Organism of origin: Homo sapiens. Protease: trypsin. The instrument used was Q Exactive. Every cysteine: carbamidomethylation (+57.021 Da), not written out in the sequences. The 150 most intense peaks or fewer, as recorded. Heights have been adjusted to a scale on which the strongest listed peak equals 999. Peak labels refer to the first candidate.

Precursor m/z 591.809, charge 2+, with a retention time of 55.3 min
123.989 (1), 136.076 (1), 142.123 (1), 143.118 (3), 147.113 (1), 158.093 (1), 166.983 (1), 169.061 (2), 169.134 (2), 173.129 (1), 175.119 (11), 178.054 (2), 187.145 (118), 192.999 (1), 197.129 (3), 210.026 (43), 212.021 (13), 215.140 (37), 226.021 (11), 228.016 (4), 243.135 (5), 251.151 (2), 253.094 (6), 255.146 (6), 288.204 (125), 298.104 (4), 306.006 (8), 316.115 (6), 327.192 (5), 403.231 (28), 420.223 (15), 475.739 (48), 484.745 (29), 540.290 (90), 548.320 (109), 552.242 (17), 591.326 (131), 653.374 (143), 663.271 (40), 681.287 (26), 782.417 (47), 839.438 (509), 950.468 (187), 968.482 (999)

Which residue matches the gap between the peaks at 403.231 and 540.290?
A difference of 137.059 is observed; it matches histidine (H), residue mass 137.059.

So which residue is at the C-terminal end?
Arginine, i.e. R.

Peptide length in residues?
The peptide is 10 residues long.

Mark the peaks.
* 158.093 = y1-NH3
* 175.119 = y1
* 187.145 = a2
* 197.129 = b2-H2O
* 215.140 = b2
* 243.135 = int LE
* 251.151 = int LH
* 253.094 = int HD
* 288.204 = y2
* 298.104 = int EGE-H2O
* 316.115 = int EGE
* 327.192 = y5²⁺
* 403.231 = y3
* 420.223 = y7²⁺
* 475.739 = y8-H2O²⁺
* 484.745 = y8²⁺
* 540.290 = y4
* 653.374 = y5
* 782.417 = y6
* 839.438 = y7
* 950.468 = y8-H2O
* 968.482 = y8

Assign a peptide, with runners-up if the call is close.
TLEGELHDLR, 99%

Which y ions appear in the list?
y1, y2, y3, y4, y5, y6, y7 and y8.

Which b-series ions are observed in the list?
b2.